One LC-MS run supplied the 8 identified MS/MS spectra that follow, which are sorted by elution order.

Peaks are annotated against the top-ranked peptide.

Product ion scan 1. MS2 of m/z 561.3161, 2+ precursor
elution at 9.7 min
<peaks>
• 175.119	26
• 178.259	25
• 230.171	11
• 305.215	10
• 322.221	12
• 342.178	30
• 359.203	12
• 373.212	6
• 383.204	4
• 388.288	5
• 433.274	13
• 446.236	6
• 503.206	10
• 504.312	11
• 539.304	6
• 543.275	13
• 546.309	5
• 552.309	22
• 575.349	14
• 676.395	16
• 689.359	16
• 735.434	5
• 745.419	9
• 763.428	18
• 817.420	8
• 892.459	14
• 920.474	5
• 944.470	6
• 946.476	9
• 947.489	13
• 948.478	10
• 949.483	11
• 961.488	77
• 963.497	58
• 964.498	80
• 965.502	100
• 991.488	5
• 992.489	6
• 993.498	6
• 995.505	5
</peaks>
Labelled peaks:
175.12	y(1)
359.20	y(3)
446.24	y(4)
689.36	y(7)
433.27	b(1)
504.31	b(2)
575.35	b(3)
676.40	b(4)
763.43	b(5)
342.18	y(3)-NH3
745.42	b(5)-H2O
735.43	a(5)
552.31	precursor-H2O 2+
305.22	cleaved tag
Top hit: [+304.2071]-QAATSPSR
Assignment confidence: 99%
Precursor neutral mass: 1120.618 Da

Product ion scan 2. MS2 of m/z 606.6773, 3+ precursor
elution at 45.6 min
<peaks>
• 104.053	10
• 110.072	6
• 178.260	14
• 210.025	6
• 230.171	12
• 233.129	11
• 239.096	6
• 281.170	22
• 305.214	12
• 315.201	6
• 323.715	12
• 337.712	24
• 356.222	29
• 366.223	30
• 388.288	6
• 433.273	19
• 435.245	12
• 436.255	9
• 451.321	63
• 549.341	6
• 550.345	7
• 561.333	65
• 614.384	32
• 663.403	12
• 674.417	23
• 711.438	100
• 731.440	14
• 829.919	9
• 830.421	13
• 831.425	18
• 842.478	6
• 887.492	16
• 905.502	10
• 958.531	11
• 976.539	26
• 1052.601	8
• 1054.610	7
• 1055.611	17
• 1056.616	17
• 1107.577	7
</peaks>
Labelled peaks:
451.32	y(1)
614.38	y(2)
711.44	y(3)
356.22	y(3) 2+
842.48	y(4)
433.27	b(1)
561.33	b(2)
674.42	b(3)
731.44	b(4)
905.50	b(6)
976.54	b(7)
1107.58	b(8)
887.49	b(6)-H2O
958.53	b(7)-H2O
104.05	imm(M)
305.21	cleaved tag
Top hit: [+304.2071]-QQIGSSAMPYK[+304.2071]
Assignment confidence: 99%
Precursor neutral mass: 1817.010 Da

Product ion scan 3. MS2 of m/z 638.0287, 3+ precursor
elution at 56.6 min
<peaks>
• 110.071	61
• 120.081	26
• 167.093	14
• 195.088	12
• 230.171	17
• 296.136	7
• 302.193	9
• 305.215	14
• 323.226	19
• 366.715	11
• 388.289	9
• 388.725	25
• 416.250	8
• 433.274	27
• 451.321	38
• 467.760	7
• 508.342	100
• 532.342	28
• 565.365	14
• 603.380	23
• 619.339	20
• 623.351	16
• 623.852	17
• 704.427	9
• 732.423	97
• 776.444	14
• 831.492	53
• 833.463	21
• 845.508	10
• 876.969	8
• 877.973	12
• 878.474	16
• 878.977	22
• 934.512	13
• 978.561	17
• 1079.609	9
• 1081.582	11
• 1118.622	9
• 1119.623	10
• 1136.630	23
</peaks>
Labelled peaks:
451.32	y(1)
565.37	y(2)
619.34	b(3)
732.42	b(4)
845.51	b(5)
704.43	a(4)
305.22	cleaved tag
Top hit: [+304.2071]-EANLLM[+15.9949]QNLNK[+304.2071]
Assignment confidence: 90%
Precursor neutral mass: 1911.064 Da

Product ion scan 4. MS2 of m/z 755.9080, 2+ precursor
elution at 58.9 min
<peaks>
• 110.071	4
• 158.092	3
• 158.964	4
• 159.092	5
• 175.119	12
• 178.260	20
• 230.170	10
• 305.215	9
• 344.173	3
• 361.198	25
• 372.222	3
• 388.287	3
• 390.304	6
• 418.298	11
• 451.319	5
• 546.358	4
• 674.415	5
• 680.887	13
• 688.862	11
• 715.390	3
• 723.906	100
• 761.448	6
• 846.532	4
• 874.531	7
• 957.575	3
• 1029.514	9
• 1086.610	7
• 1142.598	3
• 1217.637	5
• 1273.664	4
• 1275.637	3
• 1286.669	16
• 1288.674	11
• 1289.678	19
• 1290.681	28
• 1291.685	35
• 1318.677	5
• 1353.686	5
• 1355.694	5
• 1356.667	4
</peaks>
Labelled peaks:
175.12	y(1)
361.20	y(2)
418.30	b(1)
546.36	b(2)
674.42	b(3)
761.45	b(4)
874.53	b(5)
158.09	y(1)-NH3
344.17	y(2)-NH3
1029.51	y(8)-CH4SO
957.58	b(6)-CH4SO
1086.61	b(7)-CH4SO
1318.68	b(8)-H2O
390.30	a(1)
846.53	a(5)
723.91	precursor-CH4SO 2+
159.09	imm(W)
305.22	cleaved tag
Top hit: [+304.2071]-LQQSLM[+15.9949]EWR
Assignment confidence: 99%
Precursor neutral mass: 1509.801 Da

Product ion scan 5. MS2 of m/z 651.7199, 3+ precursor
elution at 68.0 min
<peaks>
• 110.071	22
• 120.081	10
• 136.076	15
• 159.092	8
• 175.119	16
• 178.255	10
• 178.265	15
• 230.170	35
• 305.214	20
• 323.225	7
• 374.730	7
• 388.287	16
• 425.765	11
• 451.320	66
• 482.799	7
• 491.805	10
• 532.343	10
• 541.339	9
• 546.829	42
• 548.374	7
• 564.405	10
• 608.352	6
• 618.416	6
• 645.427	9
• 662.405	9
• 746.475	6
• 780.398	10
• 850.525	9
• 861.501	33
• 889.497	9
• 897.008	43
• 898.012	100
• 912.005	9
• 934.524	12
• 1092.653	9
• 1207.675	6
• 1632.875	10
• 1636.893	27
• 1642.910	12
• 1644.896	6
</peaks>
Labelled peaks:
175.12	y(1)
850.53	y(4)
425.77	y(4) 2+
1092.65	y(6)
546.83	y(6) 2+
1207.68	y(7)
746.48	b(4)
861.50	b(5)
159.09	imm(W)
305.21	cleaved tag
Top hit: [+42.0106]-ASLK[+304.2071]DLEGK[+304.2071]WR
Assignment confidence: 90%
Precursor neutral mass: 1952.138 Da

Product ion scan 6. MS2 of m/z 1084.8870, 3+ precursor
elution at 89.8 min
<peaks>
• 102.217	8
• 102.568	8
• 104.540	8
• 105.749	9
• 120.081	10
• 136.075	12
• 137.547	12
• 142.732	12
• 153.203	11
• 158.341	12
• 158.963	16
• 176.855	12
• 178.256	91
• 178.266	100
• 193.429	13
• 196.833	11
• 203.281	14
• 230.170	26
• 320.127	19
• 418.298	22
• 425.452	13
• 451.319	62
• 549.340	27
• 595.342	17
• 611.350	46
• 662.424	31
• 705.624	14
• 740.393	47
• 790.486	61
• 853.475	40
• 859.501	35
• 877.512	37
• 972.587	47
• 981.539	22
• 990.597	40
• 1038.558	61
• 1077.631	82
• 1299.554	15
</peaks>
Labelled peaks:
451.32	y(1)
611.35	y(2)
740.39	y(3)
853.48	y(4)
981.54	y(5)
1038.56	y(6)
418.30	b(1)
549.34	b(2)
662.42	b(3)
790.49	b(4)
877.51	b(5)
990.60	b(6)
1077.63	b(7)
859.50	b(5)-H2O
972.59	b(6)-H2O
320.13	internal-TAM[+15.9949]
136.08	imm(Y)
Top hit: [+304.2071]-LMLQSISPSDAGEYTAM[+15.9949]VGQLEC[+57.0215]K[+304.2071]
Assignment confidence: 99%
Precursor neutral mass: 3251.639 Da

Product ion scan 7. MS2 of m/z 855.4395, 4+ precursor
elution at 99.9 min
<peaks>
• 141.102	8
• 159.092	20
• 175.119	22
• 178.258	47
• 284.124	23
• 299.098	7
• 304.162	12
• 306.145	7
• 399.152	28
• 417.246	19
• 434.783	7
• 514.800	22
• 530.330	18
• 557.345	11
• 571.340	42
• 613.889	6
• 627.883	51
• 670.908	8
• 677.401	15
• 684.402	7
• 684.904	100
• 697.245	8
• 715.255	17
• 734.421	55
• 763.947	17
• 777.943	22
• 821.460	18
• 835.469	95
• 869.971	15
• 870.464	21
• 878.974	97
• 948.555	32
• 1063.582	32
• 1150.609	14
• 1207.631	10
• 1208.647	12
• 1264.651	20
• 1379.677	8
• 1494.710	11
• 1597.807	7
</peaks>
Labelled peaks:
175.12	y(1)
304.16	y(2)
417.25	y(3)
530.33	y(4)
677.40	y(5)
734.42	y(6)
835.47	y(7)
948.56	y(8)
1063.58	y(9)
1150.61	y(10)
1207.63	y(11)
1264.65	y(12)
1379.68	y(13)
1494.71	y(14)
434.78	b(2) 2+
514.80	b(3) 2+
571.34	b(4) 2+
627.88	b(5) 2+
684.90	b(6) 2+
777.94	b(7) 2+
821.46	b(8) 2+
878.97	b(9) 2+
869.97	b(9)-H2O 2+
870.46	b(9)-NH3 2+
284.12	internal-DPA
306.15	internal-TGF
399.15	internal-DPAD
159.09	imm(W)
Top hit: [+304.2071]-K[+304.2071]MC[+57.0215]LLNWSDPADDGGSDITGFIIER
Assignment confidence: 99%
Precursor neutral mass: 3417.729 Da

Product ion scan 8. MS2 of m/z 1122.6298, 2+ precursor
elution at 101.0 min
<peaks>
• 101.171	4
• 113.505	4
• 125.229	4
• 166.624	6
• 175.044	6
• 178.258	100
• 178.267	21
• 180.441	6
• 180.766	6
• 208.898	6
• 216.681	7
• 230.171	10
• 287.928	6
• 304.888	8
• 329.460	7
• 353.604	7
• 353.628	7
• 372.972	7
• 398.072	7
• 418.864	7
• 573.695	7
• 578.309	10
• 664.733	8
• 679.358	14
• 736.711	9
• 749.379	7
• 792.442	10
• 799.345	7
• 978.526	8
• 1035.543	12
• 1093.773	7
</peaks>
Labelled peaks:
578.31	b(3)
679.36	b(4)
792.44	b(5)
978.53	b(6)
1035.54	b(7)
Top hit: [+304.2071]-SADTLWGIQK[+304.2071]ELQF
Assignment confidence: 90%
Precursor neutral mass: 2243.245 Da

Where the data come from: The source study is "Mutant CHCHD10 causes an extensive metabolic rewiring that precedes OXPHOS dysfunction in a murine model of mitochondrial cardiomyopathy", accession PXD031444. The sample was taken from Mus musculus. Sample details: material: heart. Protein digestion was performed with trypsin. The instrument was Orbitrap Fusion Lumos, and the fragmentation method was HCD.